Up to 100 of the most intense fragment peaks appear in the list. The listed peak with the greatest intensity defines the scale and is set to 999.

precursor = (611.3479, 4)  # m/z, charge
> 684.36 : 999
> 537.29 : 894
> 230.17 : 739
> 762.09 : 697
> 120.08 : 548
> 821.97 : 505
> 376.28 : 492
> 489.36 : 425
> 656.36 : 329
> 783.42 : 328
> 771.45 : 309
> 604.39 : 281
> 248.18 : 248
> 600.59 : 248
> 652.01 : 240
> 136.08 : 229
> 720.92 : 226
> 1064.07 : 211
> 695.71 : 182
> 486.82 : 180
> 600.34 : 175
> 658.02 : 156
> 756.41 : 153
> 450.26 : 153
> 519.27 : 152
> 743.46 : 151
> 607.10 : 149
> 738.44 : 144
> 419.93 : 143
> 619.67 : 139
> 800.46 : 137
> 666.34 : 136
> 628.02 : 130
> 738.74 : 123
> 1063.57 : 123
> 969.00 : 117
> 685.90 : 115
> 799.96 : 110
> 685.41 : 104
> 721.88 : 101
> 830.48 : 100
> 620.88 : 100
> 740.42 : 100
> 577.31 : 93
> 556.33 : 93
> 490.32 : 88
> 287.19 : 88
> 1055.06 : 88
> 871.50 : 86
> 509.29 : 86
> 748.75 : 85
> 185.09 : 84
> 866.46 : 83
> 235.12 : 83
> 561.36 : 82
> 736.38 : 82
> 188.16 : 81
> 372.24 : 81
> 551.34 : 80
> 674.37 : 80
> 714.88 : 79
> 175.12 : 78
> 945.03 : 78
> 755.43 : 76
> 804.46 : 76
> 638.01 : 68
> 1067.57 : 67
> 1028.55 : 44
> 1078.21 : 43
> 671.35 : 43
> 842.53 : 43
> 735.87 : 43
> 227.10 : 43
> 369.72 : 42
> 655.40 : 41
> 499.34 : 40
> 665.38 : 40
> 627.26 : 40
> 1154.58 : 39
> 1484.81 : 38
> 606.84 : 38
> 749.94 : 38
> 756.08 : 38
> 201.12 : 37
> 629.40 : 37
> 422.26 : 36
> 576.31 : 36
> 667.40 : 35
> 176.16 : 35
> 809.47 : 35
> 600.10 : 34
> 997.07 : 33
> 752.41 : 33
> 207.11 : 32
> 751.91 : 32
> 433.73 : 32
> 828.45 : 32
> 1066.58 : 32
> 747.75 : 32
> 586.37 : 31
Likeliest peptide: (tmt)-GYSFVTTAEREIVRDIK(tmt)
Certainty: 0.99
Mods: a TMT 6/10/11-plex tag on the N-terminus and a TMT 6/10/11-plex tag on K17 | Monoisotopic mass: 2441.3684 Da | Precursor error: -2.4 ppm | Explained intensity: 61% | Bonds covered: 11 of 16 | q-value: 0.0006 | Measured neutral mass: 2441.362 Da | Order taken from the database: T6-E9, I12-R14
Assigned peaks: imm(F) (120.08) | imm(Y) (136.08) | int VT (201.12) | tag ion (230.17) | b1 (287.19) | y1 (376.28) | y8+++ (419.93) | a2 (422.26) | b2 (450.26) | y6++ (486.82) | y2 (489.36) | a3 (509.29) | b3-H2O (519.27) | b3 (537.29) | y7++ (551.34) | y3-H2O (586.37) | y3 (604.39) | prec-H2O++++ (606.84) | y8-NH3++ (620.88) | y8++ (629.40) | b15+++ (652.01) | a4 (656.36) | b4-H2O (666.34) | b10++ (671.35) | b4 (684.36) | y9-NH3++ (685.41) | y9-NH3++ 13C (685.90) | y10-NH3++ (720.92) | b11++ (735.87) | y4-NH3 (743.46) | a5 (755.43) | y11-NH3++ (771.45) | b5 (783.42) | y12-NH3++ (821.97) | y12++ (830.48) | y5-NH3 (842.53) | b6-H2O (866.46) | y13-NH3++ (871.50) | y14-NH3++ (945.03) | b15-NH3++ (969.00) | y15++ (997.07)

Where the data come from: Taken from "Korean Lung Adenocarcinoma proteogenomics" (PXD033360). The biological source of the sample is Homo sapiens. Protease for the digest: trypsin. Instrument: Q Exactive, HCD.